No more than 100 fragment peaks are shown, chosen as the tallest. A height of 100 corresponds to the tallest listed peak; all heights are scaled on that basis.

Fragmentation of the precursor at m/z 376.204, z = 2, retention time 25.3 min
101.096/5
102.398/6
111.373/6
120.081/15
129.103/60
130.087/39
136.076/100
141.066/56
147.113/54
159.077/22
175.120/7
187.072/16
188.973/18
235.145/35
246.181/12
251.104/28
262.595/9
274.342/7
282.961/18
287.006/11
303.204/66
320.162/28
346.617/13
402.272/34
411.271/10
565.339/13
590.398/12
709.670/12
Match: ADYVGVK
Confidence: 99%
Modifications: none
Elemental formula: C34H54N8O11
Monoisotopic mass: 750.3912 Da
Bond coverage: 5 of 6
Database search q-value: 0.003
Protein match: Ion-translocating oxidoreductase complex subunit B (rnfB, A0AA87NND4)
Position in protein: 115-121
Neutral mass: 750.393 Da
Order not fixed by the main ion series: A1-D2
Explained peaks: 129.103 = y1-H2O, 130.087 = y1-NH3, 136.076 = Imm-Y, 147.113 = y1, 159.077 = a2, 187.072 = b2, 246.181 = y2, 303.204 = y3, 320.162 = internal YVG, 402.272 = y4, 565.339 = y5

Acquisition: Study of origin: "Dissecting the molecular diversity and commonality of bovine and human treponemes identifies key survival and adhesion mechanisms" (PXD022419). The sample: material: cell pellet. Proteins were digested with trypsin. Mass spectrometer used: Q Exactive.